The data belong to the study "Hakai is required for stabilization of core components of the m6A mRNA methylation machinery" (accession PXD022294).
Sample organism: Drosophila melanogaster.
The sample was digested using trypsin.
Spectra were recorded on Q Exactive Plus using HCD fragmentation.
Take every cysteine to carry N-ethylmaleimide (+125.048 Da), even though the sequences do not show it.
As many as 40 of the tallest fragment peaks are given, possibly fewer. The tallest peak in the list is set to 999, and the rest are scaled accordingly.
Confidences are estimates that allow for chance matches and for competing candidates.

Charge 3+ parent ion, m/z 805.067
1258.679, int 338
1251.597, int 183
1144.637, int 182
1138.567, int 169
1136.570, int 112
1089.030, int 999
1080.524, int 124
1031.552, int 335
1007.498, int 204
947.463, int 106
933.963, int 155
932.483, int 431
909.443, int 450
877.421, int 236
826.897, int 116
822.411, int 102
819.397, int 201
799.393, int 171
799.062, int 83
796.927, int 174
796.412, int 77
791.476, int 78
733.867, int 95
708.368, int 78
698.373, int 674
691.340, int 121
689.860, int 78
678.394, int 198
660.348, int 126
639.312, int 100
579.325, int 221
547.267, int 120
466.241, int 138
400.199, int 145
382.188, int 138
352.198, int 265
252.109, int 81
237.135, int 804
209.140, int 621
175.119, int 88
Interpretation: HVYFITGESKDQVSNSAFVER, secure
Mods: none; Calculated mass: 2412.1710 Da; Matched intensity: 62%; Cleavages seen: 13 of 20; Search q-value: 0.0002
Ions assigned: {"175.119": "y1+", "708.368": "y6+", "822.411": "y7+", "909.443": "y8+", "1136.570": "y10+", "1251.597": "y11+", "733.867": "y13++", "826.897": "y15++", "877.421": "y16++", "933.963": "y17++", "1007.498": "y18++", "1089.030": "y19++", "1138.567": "y20++", "237.135": "b2+", "400.199": "b3+", "547.267": "b4+", "660.348": "b5+", "947.463": "b8+", "639.312": "b11++", "691.340": "y6-NH3+", "1080.524": "y19-NH3++", "382.188": "b3-H2O+", "209.140": "a2+", "799.062": "p-H2O+++", "799.393": "p-NH3+++"}